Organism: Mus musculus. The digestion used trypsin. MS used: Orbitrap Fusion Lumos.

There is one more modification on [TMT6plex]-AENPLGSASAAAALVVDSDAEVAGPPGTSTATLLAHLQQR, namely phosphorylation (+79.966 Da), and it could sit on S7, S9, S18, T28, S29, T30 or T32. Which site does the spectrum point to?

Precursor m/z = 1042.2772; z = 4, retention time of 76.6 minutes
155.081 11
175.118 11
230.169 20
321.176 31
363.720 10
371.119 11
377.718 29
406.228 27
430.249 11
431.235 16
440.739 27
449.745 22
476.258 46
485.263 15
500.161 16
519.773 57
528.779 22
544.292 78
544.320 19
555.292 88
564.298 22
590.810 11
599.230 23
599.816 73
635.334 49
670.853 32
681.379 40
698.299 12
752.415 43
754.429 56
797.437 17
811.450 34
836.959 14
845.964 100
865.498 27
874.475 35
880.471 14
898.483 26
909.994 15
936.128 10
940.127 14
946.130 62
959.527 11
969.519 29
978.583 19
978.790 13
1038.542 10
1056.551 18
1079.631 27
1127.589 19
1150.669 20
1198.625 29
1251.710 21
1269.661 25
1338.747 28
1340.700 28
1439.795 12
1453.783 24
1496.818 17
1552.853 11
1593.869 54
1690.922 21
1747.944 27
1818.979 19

S18 is the modified position, so the peptide reads [TMT6plex]-AENPLGSASAAAALVVDS[Phospho]DAEVAGPPGTSTATLLAHLQQR. The signal assigned to b11 at 1198.625, b12 at 1269.661 and b13 at 1340.700 is compatible with S18 and not with S9. Judged by y16++ at 845.964, y17++ at 874.475 and y15 at 1593.869, the fit is to S18 and not to T28. ion(s): b8 at 969.519, b11 at 1198.625 and b13 at 1340.700 | fits: S18 | does not fit: S7.

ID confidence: 0.99
Annotation: 155.081 int(GP), 175.118 y1, 230.169 whole tag, 430.249 b2, 431.235 y3, 544.292 b3, 544.320 y4, 681.379 y5, 752.415 y6, 754.429 b5, 797.437 y15++, 811.450 b6, 836.959 y16-H2O++, 845.964 y16++, 865.498 y7, 874.475 y17++, 880.471 b7-H2O, 898.483 b7, 909.994 y18++, 959.527 y19++, 969.519 b8, 978.583 y8, 1038.542 b9-H2O, 1056.551 b9, 1079.631 y9, 1127.589 b10, 1150.669 y10, 1198.625 b11, 1251.710 y11, 1269.661 b12, 1338.747 y12, 1340.700 b13, 1439.795 y13, 1453.783 b14, 1496.818 y14, 1552.853 b15, 1593.869 y15, 1690.922 y16, 1747.944 y17, 1818.979 y18